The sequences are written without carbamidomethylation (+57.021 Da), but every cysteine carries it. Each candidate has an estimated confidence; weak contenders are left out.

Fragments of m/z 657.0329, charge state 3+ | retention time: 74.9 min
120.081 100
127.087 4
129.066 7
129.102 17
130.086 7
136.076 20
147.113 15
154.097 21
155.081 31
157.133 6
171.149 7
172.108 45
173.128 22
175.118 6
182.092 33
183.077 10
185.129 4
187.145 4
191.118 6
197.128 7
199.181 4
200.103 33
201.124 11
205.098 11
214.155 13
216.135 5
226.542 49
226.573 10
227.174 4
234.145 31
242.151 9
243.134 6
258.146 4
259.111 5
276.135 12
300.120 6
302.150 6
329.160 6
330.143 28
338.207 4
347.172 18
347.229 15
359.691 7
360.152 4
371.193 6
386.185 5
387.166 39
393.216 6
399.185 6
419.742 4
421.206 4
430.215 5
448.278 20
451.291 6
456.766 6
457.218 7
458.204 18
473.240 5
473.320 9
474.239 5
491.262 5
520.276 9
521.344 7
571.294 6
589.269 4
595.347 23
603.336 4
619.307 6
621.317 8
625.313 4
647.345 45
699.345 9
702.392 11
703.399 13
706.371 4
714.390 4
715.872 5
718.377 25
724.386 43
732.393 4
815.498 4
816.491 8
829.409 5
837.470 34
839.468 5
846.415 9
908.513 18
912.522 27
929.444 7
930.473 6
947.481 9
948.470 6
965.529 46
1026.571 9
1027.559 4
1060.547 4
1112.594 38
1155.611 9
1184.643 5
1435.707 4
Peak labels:
mz,ion
175.12,y1+ +R
473.32,y4+ +LGK
702.39,y6+ +ND
912.52,y8+ +PI
456.77,y8++
1026.57,y9+ +N
1155.61,y10+ +E
715.87,y12++ +FQ
242.15,b2+ +QI
172.11,y3-NH3++
338.21,b3-NH3+
451.29,b4-NH3+
521.34,b5-H2O+
214.16,a2+
120.08,Imm-F
Proposed sequence: QIILAFQENPINDLGKR
Estimated probability: 99%
PTMs: none | Elemental formula: C88H145N25O26 | Theoretical neutral mass: 1968.0793 Da | Backbone bonds with an ion: 8 of 16 | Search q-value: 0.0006 | Source protein: NAD-binding protein (FOMPIDRAFT_1032157, S8F5J6) | Position in protein: 129-145 | Order not fixed by the main ion series: Q1-I2, I3-A5, F6-Q7, P10-I11, N12-D13, L14-K16
Probably mixed in: QAFGAIEFTLSK (2+, m/z 656.35): y1+ 147.11, b2+ 200.10, y2+ 234.15, b3+ 347.17, y3+ 347.23, y4+ 448.28, y5+ 595.35, y6+ 724.39, y7+ 837.47, y8+ 908.51, y9+ 965.53, y10+ 1112.59

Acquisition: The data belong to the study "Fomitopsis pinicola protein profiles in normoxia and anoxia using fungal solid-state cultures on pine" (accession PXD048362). Source organism: Fomitopsis pinicola. Protease for the digest: trypsin. Spectra from Orbitrap Exploris 480.